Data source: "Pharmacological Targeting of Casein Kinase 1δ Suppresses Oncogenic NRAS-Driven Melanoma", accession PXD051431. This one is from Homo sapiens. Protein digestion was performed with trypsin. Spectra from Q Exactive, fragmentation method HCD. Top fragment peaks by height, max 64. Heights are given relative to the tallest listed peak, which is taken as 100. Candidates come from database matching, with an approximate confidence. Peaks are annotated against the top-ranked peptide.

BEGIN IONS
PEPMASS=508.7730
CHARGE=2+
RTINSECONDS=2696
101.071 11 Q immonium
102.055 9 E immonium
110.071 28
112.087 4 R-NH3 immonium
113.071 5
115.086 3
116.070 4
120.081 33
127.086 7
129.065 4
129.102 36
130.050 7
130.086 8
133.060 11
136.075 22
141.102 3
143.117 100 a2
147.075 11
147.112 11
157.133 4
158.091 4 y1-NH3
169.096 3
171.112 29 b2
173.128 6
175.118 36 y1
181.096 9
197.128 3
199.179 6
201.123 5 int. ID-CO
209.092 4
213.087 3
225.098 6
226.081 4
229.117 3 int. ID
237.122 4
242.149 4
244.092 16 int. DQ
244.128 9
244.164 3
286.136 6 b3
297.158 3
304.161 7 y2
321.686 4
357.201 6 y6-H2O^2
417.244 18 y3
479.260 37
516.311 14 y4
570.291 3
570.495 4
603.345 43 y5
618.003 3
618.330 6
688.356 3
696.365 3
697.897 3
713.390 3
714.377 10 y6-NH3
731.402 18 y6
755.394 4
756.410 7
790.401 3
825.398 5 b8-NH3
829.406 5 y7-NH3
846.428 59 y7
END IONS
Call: GIDQSVLER - 0.99
Mods: none
Formula: C42H73N13O16
Monoisotopic mass: 1015.5298 Da
Precursor mass error: +1.6 ppm
Explained intensity: 54%
Protein: Unconventional myosin-Ib (MYO1B, O43795)
Precursor neutral mass: 1015.531 Da
Order taken from the database: G1-I2